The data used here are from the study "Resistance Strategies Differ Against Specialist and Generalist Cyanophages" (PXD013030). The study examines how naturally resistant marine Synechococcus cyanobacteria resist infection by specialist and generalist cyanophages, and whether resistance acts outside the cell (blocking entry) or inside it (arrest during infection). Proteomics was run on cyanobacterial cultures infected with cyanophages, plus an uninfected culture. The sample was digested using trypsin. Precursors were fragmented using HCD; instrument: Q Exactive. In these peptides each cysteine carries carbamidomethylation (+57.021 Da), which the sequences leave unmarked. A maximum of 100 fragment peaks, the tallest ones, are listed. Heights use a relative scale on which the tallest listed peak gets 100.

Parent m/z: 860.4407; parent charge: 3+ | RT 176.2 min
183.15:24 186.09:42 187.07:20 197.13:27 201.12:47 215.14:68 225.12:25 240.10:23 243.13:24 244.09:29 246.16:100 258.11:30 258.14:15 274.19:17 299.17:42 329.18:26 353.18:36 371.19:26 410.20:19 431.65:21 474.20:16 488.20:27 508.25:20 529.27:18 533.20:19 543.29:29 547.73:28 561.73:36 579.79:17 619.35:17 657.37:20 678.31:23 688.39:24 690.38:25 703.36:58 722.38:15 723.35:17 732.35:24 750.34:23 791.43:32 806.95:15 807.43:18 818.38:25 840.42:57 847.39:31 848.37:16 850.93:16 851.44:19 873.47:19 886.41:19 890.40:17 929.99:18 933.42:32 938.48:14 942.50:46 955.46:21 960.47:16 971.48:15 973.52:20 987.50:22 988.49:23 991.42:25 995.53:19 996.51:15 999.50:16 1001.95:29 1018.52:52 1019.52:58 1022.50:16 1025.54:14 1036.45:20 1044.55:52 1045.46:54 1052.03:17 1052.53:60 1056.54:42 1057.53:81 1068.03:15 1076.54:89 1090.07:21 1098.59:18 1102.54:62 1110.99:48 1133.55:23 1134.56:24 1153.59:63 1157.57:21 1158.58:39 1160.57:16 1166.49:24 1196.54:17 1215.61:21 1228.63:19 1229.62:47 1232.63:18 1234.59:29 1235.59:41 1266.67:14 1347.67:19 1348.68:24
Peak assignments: -
Best match: no peptide assigned
Measured neutral mass: 2578.300 Da